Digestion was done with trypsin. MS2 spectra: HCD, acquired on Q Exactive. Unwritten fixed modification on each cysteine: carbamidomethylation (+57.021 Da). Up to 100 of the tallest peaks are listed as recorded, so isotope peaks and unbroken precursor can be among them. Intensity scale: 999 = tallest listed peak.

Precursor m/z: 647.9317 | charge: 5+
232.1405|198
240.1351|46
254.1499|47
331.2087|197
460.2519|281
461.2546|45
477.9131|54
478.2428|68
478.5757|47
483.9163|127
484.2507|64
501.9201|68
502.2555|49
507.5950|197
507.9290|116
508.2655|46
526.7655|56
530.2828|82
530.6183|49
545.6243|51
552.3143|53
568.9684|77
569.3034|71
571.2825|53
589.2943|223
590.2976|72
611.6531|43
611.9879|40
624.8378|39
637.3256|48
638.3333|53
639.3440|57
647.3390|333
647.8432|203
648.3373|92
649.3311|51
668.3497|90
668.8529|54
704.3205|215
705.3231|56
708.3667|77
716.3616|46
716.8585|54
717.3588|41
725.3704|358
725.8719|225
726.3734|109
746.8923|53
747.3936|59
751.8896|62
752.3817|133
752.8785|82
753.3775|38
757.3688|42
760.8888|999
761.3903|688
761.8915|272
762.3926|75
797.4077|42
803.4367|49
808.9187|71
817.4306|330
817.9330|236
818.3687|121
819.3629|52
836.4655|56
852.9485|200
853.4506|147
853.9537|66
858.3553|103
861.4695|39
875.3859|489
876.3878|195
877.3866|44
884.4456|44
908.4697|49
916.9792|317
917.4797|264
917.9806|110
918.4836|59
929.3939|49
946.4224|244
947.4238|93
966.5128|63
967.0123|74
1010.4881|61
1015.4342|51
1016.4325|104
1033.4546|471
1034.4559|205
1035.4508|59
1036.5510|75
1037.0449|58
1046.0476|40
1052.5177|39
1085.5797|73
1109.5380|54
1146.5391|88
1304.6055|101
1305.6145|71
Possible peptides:
1. KIEEHAKPISDSNAIAQVGTISAGNDEEVGR 99%
Elemental formula: C135H223N41O51
Calculated monoisotopic mass: 3234.6117 Da
Precursor error: +3.2 ppm
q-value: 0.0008
What each peak is: y(2) at 232.1405 | y(3) at 331.2087 | y(4) at 460.2519 | y(5) at 589.2943 | y(6) at 704.3205 | y(7) at 818.3687 | y(8) at 875.3859 | y(9) at 946.4224 | y(10) at 1033.4546 | y(11) at 1146.5391 | y(13) at 1304.6055 | b(5) at 637.3256 | b(6) at 708.3667 | b(7) at 836.4655 | b(11)(2+) at 624.8378 | b(12)(2+) at 668.3497 | b(13)(2+) at 725.3704 | b(13)(3+) at 483.9163 | b(14)(2+) at 760.8888 | b(14)(3+) at 507.5950 | b(15)(2+) at 817.4306 | b(16)(2+) at 852.9485 | b(16)(3+) at 568.9684 | b(17)(2+) at 916.9792 | b(17)(3+) at 611.6531 | b(18)(2+) at 966.5128 | y(5)-H2O at 571.2825 | y(8)-NH3 at 858.3553 | y(9)-NH3 at 929.3939 | y(10)-NH3 at 1016.4325 | y(15)-H2O(2+) at 757.3688 | b(13)-H2O(2+) at 716.3616 | b(13)-NH3(2+) at 716.8585 | b(14)-H2O(2+) at 751.8896 | b(14)-NH3(2+) at 752.3817 | b(15)-NH3(2+) at 808.9187 | b(17)-NH3(2+) at 908.4697 | b(20)-H2O(2+) at 1036.5510 | y(4) isotope at 461.2546 | b(13)(3+) isotope at 484.2507 | b(14)(3+) isotope at 507.9290 | b(14)(3+) 2nd isotope at 508.2655 | b(16)(3+) isotope at 569.3034 | y(5) isotope at 590.2976 | b(17)(3+) isotope at 611.9879 | b(12)(2+) isotope at 668.8529 | y(6) isotope at 705.3231 | b(13)-NH3(2+) isotope at 717.3588 | b(13)(2+) isotope at 725.8719 | b(13)(2+) 2nd isotope at 726.3734 | b(14)-NH3(2+) isotope at 752.8785 | b(14)-NH3(2+) 2nd isotope at 753.3775 | b(14)(2+) isotope at 761.3903 | b(14)(2+) 2nd isotope at 761.8915 | b(14)(2+) 3rd isotope at 762.3926 | b(15)(2+) isotope at 817.9330 | b(16)(2+) isotope at 853.4506 | b(16)(2+) 2nd isotope at 853.9537 | y(8) isotope at 876.3878 | y(8) 2nd isotope at 877.3866 | b(17)(2+) isotope at 917.4797 | b(17)(2+) 2nd isotope at 917.9806 | b(17)(2+) 3rd isotope at 918.4836 | y(9) isotope at 947.4238 | b(18)(2+) isotope at 967.0123 | y(10) isotope at 1034.4559 | y(10) 2nd isotope at 1035.4508 | b(20)-H2O(2+) isotope at 1037.0449 | y(13) isotope at 1305.6145